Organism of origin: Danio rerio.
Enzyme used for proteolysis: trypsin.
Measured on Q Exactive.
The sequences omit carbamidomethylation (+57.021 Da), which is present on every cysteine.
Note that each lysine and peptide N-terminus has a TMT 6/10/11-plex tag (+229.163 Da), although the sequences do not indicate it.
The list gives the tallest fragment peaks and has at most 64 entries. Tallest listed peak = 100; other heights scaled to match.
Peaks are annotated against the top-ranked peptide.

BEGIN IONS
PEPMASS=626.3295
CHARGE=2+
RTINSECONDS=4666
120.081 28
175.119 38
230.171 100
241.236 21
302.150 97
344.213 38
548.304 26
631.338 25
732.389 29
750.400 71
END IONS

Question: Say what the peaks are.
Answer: 302.150 [y2 +PW], 344.213 [b1 +N], 548.304 [b3 +FG], 750.400 [b5 +TT], 631.338 [b4-H2O], 732.389 [b5-H2O], 120.081 [imm(F)], 230.171 [tag ion]

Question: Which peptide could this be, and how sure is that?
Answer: NFGTTISPW
Posterior probability: 0.99

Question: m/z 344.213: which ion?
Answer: It is b1 at m/z 344.213: the first residue (N), charge 1+.